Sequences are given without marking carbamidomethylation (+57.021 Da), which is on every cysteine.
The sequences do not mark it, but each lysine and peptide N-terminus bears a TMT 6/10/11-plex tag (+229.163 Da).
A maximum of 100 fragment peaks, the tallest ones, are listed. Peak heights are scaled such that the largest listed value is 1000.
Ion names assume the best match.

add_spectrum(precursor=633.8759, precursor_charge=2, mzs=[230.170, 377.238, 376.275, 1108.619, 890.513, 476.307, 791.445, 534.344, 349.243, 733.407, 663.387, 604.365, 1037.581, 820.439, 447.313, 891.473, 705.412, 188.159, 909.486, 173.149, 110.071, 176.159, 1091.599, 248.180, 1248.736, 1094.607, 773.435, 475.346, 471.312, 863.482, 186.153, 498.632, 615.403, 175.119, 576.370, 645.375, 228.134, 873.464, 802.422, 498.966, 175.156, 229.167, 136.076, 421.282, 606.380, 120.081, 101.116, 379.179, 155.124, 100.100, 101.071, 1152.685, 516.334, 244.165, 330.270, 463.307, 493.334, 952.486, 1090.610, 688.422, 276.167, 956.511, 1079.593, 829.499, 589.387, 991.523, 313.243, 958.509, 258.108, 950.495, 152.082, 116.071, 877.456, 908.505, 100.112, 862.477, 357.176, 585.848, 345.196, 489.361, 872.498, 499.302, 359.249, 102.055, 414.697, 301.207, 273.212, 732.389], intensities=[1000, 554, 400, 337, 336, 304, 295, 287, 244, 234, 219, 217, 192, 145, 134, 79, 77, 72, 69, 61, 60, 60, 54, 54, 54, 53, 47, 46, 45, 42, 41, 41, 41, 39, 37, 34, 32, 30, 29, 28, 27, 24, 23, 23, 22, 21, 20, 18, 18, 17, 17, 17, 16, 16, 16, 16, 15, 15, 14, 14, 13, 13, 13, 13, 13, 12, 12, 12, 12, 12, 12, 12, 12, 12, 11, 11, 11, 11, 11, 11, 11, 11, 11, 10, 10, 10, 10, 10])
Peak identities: imm Q 101.07, imm E 102.06, imm F 120.08, int. VQ 228.13, intact tag 230.17, int. QE 258.11, a1 349.24, int. VQE 357.18, y1-NH3 359.25, y1 376.28, b1 377.24, y2 447.31, b2 476.31, y3-H2O 516.33, y3 534.34, a3 576.37, b3 604.37, y4-H2O 645.38, y4 663.39, a4 705.41, b4 733.41, y5-H2O 773.44, y5 791.45, b5-H2O 802.42, b5 820.44, a6 863.48, y6-H2O 872.50, b6-H2O 873.46, y6 890.51, b6 891.47
Candidates, best first:
1. FVQESAK [99%]
Modifications: only the fixed ones
Chemical formula: C52[13C]8H97N11[15N]2O16
Error: -1.0 ppm
Protein: Pyruvate carboxylase (pycA, A0A0H3JRU9)
Location: 632-638
Measured neutral mass: 1265.737 Da
Order not shown by the fragments: none

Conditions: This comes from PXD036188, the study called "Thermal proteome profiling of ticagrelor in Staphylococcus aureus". The sample under study is from Staphylococcus aureus. The sample: tmt mix: ticagrelor doses and temperatures (2D thermal proteome profiling). For digestion, trypsin was used. MS used: Q Exactive.